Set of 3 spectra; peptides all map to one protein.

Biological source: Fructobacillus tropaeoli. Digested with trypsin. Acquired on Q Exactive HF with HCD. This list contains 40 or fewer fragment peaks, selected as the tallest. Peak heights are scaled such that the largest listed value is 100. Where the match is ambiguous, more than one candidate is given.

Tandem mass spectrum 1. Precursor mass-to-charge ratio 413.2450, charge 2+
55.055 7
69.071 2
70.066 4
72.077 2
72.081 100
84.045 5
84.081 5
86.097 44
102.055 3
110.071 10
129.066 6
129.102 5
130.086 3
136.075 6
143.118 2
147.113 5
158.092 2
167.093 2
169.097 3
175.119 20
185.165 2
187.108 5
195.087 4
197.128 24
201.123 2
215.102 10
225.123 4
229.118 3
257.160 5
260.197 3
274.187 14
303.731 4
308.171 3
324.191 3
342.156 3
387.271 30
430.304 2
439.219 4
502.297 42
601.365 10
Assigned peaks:
ion	m/z
Imm-V	72.08
a1	84.05
Imm-L/I	86.10
y1-NH3	158.09
y1	175.12
int. VD-CO	187.11
a2	197.13
int. DL-CO	201.12
int. VD	215.10
b2	225.12
int. DL	229.12
y2-NH3	257.16
y2	274.19
b3	324.19
y3	387.27
b4	439.22
y4	502.30
y5	601.37
Likeliest peptide: [Gln->pyro-Glu]-QIVDLVR
Estimated confidence: 99%

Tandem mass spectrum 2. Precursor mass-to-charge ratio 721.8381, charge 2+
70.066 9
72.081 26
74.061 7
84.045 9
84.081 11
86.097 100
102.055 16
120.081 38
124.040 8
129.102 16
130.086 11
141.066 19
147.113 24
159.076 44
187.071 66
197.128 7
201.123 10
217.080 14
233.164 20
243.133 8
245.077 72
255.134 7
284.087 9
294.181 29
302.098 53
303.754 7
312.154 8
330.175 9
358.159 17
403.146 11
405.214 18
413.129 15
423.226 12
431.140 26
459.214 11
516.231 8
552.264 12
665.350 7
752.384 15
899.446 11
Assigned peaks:
ion	m/z
Imm-E-H2O	84.05
Imm-K-NH3	84.08
Imm-L/I	86.10
Imm-E	102.06
Imm-F	120.08
y1-H2O	129.10
y1-NH3	130.09
y1	147.11
a2	159.08
b2	187.07
int. SL	201.12
int. ED-CO	217.08
int. EI	243.13
int. ED	245.08
b3-H2O	284.09
y2	294.18
b3	302.10
int. DEI	358.16
a4	403.15
y3-H2O	405.21
b4-H2O	413.13
y3	423.23
b4	431.14
y4	552.26
y5	665.35
y6	752.38
y7	899.45
Likeliest peptide: GEDEIFSLEEFK
Estimated confidence: 99%

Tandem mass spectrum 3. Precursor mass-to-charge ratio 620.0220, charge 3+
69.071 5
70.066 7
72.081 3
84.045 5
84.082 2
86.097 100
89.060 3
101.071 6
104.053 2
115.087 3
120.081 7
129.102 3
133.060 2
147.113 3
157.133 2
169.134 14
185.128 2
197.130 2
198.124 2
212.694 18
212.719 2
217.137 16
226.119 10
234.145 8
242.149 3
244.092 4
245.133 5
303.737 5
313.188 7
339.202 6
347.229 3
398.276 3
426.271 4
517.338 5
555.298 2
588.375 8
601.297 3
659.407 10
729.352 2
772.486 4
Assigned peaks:
ion	m/z
Imm-P	70.07
Imm-Q-NH3	84.05
Imm-K-NH3	84.08
Imm-L/I	86.10
Imm-Q	101.07
Imm-M	104.05
Imm-F	120.08
y1-H2O	129.10
y1	147.11
int. IA-CO	157.13
int. IA	185.13
int. PQ-CO	198.12
a2	217.14
int. PQ	226.12
y2	234.15
int. QL	242.15
int. DQ	244.09
b2	245.13
int. IAAG	313.19
int. PQL	339.20
y3	347.23
int. QIIA	426.27
y5	517.34
y6	588.38
int. PQLFD	601.30
y7	659.41
int. PQLFDQ	729.35
y8	772.49
Likeliest peptide: IMPQLFDQIIAAGLISK
Estimated confidence: 99%

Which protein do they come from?
Glutamate--tRNA ligase (gltX, A0ABM9N0E0).

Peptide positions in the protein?
GEDEIFSLEEFK (298-309), IMPQLFDQIIAAGLISK (344-360), QIVDLVR (387-393).

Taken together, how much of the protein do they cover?
Coverage by residue: 36 of 498 (7%).